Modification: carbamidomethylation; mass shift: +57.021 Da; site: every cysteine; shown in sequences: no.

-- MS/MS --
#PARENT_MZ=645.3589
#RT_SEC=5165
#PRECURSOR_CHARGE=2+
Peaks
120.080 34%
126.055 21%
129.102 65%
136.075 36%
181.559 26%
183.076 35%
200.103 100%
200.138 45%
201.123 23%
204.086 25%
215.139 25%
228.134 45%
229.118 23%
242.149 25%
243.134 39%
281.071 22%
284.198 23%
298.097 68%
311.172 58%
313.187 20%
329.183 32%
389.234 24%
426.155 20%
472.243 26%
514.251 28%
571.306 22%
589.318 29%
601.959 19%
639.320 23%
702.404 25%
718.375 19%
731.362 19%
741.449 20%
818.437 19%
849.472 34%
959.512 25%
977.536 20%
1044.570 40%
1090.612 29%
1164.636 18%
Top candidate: AQLQFLEAKEL - 0.99
Monoisotopic mass: 1288.7027 Da; Error: +0.4 ppm; Explained intensity: 42%; Bonds covered: 6 of 10; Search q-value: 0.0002; From protein: Transforming growth factor-beta receptor-associated protein 1 (TGFBRAP1, Q8WUH2); Location: 362-372; Taxon: Homo sapiens; Observed mass: 1288.703 Da; Stretches of unproven order: A1-Q2, E7-A8, K9-L11
Fragment ions: 389.234: y3, 589.318: y5, 702.404: y6, 849.472: y7, 977.536: y8, 1090.612: y9, 200.103: b2, 313.187: b3, 243.134: y2-H2O, 571.306: y5-H2O, 959.512: y8-H2O, 183.076: b2-NH3, 311.172: internal EAK-H2O, 329.183: internal EAK, 120.080: immonium F

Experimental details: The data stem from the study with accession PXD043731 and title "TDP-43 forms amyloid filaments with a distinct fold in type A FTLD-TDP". The analysed material came from Homo sapiens. The proteins underwent chymotrypsin digestion. These are HCD spectra acquired on Orbitrap Eclipse.